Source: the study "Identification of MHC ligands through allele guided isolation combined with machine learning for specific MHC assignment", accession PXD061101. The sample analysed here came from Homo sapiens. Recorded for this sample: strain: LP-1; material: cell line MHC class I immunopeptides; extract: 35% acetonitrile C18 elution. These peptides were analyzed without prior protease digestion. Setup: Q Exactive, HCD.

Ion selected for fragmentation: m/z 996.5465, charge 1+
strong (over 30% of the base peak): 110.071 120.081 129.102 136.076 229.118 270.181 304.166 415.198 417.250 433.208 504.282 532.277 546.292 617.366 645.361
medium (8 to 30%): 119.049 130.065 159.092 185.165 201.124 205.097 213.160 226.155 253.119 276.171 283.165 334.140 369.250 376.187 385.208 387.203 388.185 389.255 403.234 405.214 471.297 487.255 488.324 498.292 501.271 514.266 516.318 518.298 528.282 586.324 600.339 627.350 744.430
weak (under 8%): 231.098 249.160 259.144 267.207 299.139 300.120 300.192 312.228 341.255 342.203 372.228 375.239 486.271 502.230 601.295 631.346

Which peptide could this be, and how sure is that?
VEFGVLVSF [high, 90%]

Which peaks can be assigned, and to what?
m/z 433.208: b4
m/z 645.361: b6
m/z 532.277: b5
m/z 120.081: immonium F
m/z 304.166: internal FGV
m/z 504.282: a5
m/z 229.118: b2
m/z 417.250: internal FGVL
m/z 415.198: b4-H2O
m/z 617.366: a6
m/z 270.181: internal GVL
m/z 253.119: y2
m/z 405.214: a4
m/z 369.250: internal GVLV
m/z 334.140: internal EFG
m/z 376.187: b3
m/z 627.350: b6-H2O
m/z 201.124: a2
m/z 744.430: b7
m/z 514.266: b5-H2O
m/z 312.228: internal VLV
m/z 300.192: internal LVS